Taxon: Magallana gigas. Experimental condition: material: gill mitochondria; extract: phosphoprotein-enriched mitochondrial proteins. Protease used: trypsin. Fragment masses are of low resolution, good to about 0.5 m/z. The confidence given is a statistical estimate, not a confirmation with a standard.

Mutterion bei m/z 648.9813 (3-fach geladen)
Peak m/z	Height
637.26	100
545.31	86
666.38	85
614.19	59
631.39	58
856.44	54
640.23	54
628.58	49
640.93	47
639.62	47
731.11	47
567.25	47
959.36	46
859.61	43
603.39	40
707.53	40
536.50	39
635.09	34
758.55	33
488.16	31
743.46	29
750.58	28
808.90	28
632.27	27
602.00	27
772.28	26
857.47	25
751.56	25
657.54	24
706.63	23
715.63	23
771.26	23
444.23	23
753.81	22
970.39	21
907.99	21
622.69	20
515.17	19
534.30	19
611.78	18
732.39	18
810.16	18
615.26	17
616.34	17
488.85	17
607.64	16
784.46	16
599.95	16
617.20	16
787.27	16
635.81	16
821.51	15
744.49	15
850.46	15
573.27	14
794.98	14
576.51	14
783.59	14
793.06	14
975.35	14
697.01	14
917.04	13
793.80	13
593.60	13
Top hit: VDATQVEINPFGETPDGR
ID confidence: probable
Other possibilities: none in contention
Chemical formula: C83H129N23O31
Monoisotopic mass: 1943.9225 Da
Error: -0.2 ppm
Share of listed intensity explained: 29%
Bond coverage: 9 of 17
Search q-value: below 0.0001
Precursor neutral mass: 1943.922 Da
Marked peaks:
444.23: y4
545.31: y5
731.11: y7
975.35: y9
488.16: y9++
602.00: y11++
666.38: y12++
515.17: b5
614.19: b6
743.46: b7
856.44: b8
970.39: b9
534.30: b10++
615.26: b6 iso1
744.49: b7 iso1